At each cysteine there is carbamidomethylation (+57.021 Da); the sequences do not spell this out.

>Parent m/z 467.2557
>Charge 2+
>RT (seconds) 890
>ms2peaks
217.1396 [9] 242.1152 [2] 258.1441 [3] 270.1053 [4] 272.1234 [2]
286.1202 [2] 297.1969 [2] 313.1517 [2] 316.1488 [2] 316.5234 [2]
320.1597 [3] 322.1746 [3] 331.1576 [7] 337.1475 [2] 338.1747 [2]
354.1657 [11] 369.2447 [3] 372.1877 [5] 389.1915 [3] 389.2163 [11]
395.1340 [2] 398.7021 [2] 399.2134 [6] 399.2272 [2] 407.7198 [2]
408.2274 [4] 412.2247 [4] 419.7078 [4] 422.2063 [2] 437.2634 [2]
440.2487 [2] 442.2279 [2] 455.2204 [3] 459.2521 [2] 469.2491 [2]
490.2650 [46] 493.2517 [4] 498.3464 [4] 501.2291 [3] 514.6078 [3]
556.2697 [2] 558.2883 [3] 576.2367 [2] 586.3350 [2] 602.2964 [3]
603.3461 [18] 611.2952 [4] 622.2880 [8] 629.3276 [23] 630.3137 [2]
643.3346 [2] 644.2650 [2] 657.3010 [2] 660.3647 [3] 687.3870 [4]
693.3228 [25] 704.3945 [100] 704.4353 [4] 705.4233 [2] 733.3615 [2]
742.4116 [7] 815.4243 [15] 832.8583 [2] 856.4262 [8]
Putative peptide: TQTLTVDR
Reliability: 99%
Also possible: none in contention
PTMs: none | Monoisotopic mass: 932.4927 Da | Mass error: +4.4 ppm | Matched intensity: 49% | Species: Brucella abortus | Precursor neutral mass: 932.497 Da | Order taken from the database: T1-Q2, V6-R8
Fragment annotation: 704.3945 -> y6 | 490.2650 -> y4 | 603.3461 -> y5 | 815.4243 -> y7-NH3 | 389.2163 -> y3 | 331.1576 -> b3 | 372.1877 -> y3-NH3 | 407.7198 -> y7-H2O++ | 313.1517 -> b3-H2O | 316.1488 -> internal-TVD

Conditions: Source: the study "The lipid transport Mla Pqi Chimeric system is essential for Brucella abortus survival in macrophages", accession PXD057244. Material from Brucella abortus was analysed. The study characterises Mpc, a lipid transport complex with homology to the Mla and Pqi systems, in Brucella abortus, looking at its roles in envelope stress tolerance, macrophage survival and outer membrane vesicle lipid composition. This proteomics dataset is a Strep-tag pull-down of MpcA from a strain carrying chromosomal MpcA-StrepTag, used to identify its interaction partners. Recorded for this sample: material: cell lysate; extract: Strep-tag affinity pull-down of MpcA (MagStrep XT beads). Digestion enzyme: trypsin. What were the spectra measured on? timsTOF Pro.